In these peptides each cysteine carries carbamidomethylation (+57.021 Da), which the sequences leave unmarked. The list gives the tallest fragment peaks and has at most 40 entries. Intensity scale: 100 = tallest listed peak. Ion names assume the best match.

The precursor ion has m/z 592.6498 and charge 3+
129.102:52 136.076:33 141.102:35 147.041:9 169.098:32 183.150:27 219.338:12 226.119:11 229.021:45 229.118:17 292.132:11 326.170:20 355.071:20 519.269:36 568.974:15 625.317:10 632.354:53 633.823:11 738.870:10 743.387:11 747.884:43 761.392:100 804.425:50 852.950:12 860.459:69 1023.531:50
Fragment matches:
136.076,immonium Y
141.102,a2+
169.098,b2+
229.118,LD internal
292.132,y2+
326.170,PLD internal
519.269,y4+
568.974,y14+++
625.317,b6+
632.354,y5+
633.823,y10++
738.870,y12-H2O++
743.387,y6-H2O+
747.884,y12++
761.392,y6+
804.425,y13++
852.950,y14++
860.459,y7+
1023.531,y8+
Ranked matches:
  APLDLDKYVEIARLC [confident, 99%]
Chemical formula: C79H130N20O24S
Error: -0.7 ppm
Share of listed intensity explained: 78%
Backbone bonds with an ion: 11 of 14
Protein: Serine/threonine-protein phosphatase 6 catalytic subunit (PPP6C, O00743)
Protein positions: 2-16
Species: Homo sapiens
Precursor neutral mass: 1774.928 Da
Order not shown by the fragments: D4-L5, A12-R13, L14-C15

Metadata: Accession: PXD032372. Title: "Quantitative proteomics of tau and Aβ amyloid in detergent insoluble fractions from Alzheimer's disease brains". Species sampled: Homo sapiens. Experimental condition: material: frontal cortex; clinical group: Alzheimer's disease. The sample was digested using Lys-N. Spectra were acquired by HCD fragmentation; the instrument was Orbitrap Eclipse.